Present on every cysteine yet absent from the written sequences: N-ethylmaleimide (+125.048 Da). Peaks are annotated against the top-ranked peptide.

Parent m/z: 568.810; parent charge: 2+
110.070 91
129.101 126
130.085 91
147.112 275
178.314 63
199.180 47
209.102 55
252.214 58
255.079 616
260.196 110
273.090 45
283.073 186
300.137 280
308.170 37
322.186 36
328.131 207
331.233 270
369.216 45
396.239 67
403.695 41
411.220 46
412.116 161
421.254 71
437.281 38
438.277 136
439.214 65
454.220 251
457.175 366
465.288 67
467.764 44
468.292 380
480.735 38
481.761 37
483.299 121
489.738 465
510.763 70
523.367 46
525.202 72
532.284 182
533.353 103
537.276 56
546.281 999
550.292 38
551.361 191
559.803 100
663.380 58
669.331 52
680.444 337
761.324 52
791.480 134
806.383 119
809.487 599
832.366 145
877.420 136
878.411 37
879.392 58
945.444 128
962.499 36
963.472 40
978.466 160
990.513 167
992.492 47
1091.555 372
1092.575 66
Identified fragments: 809.487 -> y7, 468.292 -> y4, 457.175 -> b3, 680.444 -> y6, 300.137 -> a2, 147.112 -> y1, 331.233 -> y3, 328.131 -> b2, 990.513 -> b8, 877.420 -> b7, 791.480 -> y7-H2O, 129.101 -> y1-H2O, 806.383 -> b6, 260.196 -> y2, 559.803 -> precursor-H2O++, 130.085 -> y1-NH3, 110.070 -> immonium H, 421.254 -> internal LVHA, 396.239 -> y7-H2O++, 439.214 -> b7++, 209.102 -> internal HA, 669.331 -> b5, 403.695 -> b6++, 308.170 -> internal VHA, 322.186 -> internal HAI
Candidates:
1) CVELVHAIK [99%]
Mods: only the fixed ones
Molecular formula: C51H85N13O14S
Calculated monoisotopic mass: 1135.6060 Da
Backbone bonds with an ion: 6 of 8
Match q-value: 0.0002
From protein: Eukaryotic translation initiation factor 3 subunit C (NIP1, A0A511KBN6)
Protein positions: 740-748
Protein's organism: Rhodotorula toruloides

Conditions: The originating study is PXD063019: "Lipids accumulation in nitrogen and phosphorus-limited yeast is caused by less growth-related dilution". Organisms in this study: Yarrowia lipolytica and Rhodotorula toruloides. Sample conditions: strain: IFO0880; material: cells; method: label-free data-dependent acquisition, Orbitrap Fusion Lumos. Protease: trypsin. Which fragmentation method? HCD.